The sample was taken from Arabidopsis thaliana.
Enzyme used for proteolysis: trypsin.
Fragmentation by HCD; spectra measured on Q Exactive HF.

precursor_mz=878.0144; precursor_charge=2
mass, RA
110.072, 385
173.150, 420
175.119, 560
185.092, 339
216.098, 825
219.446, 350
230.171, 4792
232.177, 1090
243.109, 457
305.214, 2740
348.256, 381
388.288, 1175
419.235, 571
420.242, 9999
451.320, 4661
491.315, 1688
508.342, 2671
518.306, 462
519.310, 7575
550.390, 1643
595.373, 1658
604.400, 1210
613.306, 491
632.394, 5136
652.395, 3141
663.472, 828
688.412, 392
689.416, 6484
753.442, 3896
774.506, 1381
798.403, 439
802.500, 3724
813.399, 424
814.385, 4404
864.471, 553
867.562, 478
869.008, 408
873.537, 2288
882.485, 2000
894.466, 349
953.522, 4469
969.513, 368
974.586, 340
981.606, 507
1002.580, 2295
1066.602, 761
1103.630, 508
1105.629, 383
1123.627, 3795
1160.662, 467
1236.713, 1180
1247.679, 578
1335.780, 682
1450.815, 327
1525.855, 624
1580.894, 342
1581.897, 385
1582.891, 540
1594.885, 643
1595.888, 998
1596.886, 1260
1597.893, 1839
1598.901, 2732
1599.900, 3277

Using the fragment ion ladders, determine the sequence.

The precursor is at m/z 878.0144, its charge is 2+, and its neutral mass is 1754.014 Da.

The y series is read from the C-terminus and starts from water plus a proton (19.018):
y1 451.320: +432.302 = K(+304.21)
y2 508.342: +57.022 = G
y3 595.373: +87.031 = S
y4 652.395: +57.022 = G
y5 753.442: +101.047 = T
y6 882.485: +129.043 = E
y7 953.522: +71.037 = A
y8 1066.602: +113.080 = L/I
y9 1123.627: +57.025 = G
y10 1236.713: +113.086 = L/I
y11 1335.780: +99.067 = V
From the last y ion up to MH+: 419.24 = D with the terminal +304.21

b fragments, read from the N-terminus, starting with one proton (1.007):
b1 420.242: +419.235 = D with the terminal +304.21
b2 519.310: +99.068 = V
b3 632.394: +113.084 = L/I
b4 689.416: +57.022 = G
b5 802.500: +113.084 = L/I
b6 873.537: +71.037 = A
b7 1002.580: +129.043 = E
b8 1103.630: +101.050 = T
b10 1247.679: +144.049 = a gap (could be G + S, in either order)
From the final b ion to the whole peptide (MH+ minus water): 489.33 = a gap (could be G + K(+304.21), in either order)

Match: [+304.2071]-DVIGIAETGSGK[+304.2071], calculated mass 1754.007 Da. Caveat: nothing in these steps tells L from I.

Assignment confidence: firm, 99%
Annotation: 305.214 whole tag | 420.242 b1+ | 451.320 y1+ | 491.315 a2+ | 508.342 y2+ | 519.310 b2+ | 595.373 y3+ | 604.400 a3+ | 632.394 b3+ | 652.395 y4+ | 689.416 b4+ | 753.442 y5+ | 774.506 a5+ | 802.500 b5+ | 864.471 y6-H2O+ | 869.008 precursor-H2O++ | 873.537 b6+ | 882.485 y6+ | 953.522 y7+ | 974.586 a7+ | 1002.580 b7+ | 1066.602 y8+ | 1103.630 b8+ | 1123.627 y9+ | 1236.713 y10+ | 1247.679 b10+ | 1335.780 y11+